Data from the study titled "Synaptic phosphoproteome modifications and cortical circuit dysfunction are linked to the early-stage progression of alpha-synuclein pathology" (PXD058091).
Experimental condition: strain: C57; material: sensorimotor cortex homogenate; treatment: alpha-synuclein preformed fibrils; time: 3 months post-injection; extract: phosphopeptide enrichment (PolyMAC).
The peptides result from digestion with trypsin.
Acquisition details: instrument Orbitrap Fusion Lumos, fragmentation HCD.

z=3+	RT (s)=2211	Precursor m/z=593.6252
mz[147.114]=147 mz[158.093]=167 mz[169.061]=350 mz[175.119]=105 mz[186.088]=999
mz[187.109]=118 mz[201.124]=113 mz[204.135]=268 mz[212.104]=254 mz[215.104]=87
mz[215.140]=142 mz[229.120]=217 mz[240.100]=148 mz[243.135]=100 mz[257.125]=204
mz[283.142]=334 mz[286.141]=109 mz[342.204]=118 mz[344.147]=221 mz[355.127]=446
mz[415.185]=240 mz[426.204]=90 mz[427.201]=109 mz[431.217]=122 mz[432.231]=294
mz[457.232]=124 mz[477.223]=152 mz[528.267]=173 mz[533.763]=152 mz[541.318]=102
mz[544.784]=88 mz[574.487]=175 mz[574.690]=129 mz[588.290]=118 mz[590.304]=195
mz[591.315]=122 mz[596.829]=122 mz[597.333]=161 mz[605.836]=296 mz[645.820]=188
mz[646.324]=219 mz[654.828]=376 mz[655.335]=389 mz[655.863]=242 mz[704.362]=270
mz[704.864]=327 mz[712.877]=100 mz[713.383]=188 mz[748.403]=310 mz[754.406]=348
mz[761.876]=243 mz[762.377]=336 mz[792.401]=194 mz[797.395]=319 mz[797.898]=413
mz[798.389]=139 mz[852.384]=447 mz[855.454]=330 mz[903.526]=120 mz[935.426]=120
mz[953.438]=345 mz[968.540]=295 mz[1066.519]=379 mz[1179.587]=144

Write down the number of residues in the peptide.
Its length is 16 residues.

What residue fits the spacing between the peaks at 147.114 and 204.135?
Between the peaks lies a gap of 57.021, matching glycine (G), for which the residue mass is 57.021.

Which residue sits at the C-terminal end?
K = lysine.

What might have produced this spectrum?
ANADVEIITPRS[Phospho]PMGK
Match probability: 99%
Other contenders: none close

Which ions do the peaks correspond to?
147.114 -> y1 | 204.135 -> y2 | 432.231 -> y4 | 852.384 -> y7 | 953.438 -> y8 | 477.223 -> y8++ | 1066.519 -> y9 | 533.763 -> y9++ | 590.304 -> y10++ | 654.828 -> y11++ | 704.362 -> y12++ | 761.876 -> y13++ | 797.395 -> y14++ | 186.088 -> b2 | 257.125 -> b3 | 187.109 -> y2-NH3 | 754.406 -> y7-H3PO4 | 855.454 -> y8-H3PO4 | 935.426 -> y8-H2O | 968.540 -> y9-H3PO4 | 541.318 -> y10-H3PO4++ | 605.836 -> y11-H3PO4++ | 645.820 -> y11-H2O++ | 748.403 -> y14-H3PO4++ | 169.061 -> b2-NH3 | 240.100 -> b3-NH3 | 355.127 -> b4-NH3 | 158.093 -> a2 | 201.124 -> internal-VE-CO | 215.104 -> internal-DV | 215.140 -> internal-IT | 229.120 -> internal-VE | 243.135 -> internal-EI | 286.141 -> internal-ADV | 342.204 -> internal-VEI | 344.147 -> internal-DVE | 415.185 -> internal-ADVE | 457.232 -> internal-DVEI | 646.324 -> y11-H2O++ M+1 | 655.335 -> y11++ M+1 | 704.864 -> y12++ M+1 | 762.377 -> y13++ M+1 | 797.898 -> y14++ M+1

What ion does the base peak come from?
You are looking at b2 at m/z 186.088, which corresponds to the first 2 residues (AN), charge 1+.

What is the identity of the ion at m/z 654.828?
m/z 654.828 is assigned as y11++, that is, the last 11 residues (EIITPRSPMGK), charge 2+.